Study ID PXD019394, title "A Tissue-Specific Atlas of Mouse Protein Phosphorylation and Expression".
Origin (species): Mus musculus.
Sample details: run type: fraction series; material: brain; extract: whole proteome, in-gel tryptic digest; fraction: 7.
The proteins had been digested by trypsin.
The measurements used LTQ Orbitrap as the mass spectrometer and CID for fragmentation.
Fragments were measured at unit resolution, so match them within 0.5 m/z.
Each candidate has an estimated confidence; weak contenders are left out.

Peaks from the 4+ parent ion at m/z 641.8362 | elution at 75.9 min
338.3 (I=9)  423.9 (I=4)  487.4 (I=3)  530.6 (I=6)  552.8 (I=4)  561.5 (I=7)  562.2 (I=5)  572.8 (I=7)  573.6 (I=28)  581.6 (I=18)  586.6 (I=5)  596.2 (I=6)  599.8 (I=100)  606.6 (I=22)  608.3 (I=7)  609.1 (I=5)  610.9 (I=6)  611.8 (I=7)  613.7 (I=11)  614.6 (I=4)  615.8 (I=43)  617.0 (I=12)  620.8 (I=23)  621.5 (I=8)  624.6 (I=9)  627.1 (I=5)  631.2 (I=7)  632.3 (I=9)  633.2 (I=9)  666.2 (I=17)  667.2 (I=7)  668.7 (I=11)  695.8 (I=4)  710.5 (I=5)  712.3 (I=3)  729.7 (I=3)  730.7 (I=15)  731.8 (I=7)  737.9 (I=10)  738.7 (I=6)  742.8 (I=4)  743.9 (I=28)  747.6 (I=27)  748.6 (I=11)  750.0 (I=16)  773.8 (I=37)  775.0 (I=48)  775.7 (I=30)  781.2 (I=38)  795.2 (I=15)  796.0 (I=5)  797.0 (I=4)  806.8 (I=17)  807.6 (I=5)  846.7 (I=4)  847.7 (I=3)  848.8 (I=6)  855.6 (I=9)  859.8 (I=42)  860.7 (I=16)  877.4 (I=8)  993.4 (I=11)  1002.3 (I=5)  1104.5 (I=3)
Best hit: RPIAQWHTLQ(+0.98)VEEEVDAMLAVK
Confidence: weak, 60%
Lower-ranked matches: RPIAQ(+0.98)WHTLQVEEEVDAMLAVK - very weak, 20%; R(+0.98)PIAQWHTLQVEEEVDAMLAVK - very weak, 5%; something else - very weak, 15%
Protein match: Synaptotagmin-1 (Syt1, P46096); Residues: 399-420; Organism: Mus musculus; Measured neutral mass: 2563.316 Da
Peak assignments, assuming the first:
- 859.8: b14++
- 773.8: b20+++
- 747.6: y7+
- 806.8: b21+++
- 795.2: b13++
- 668.7: b17+++
- 748.6: y7+ iso1
- 632.3: y6+
- 561.5: y5+
- 1104.5: y10+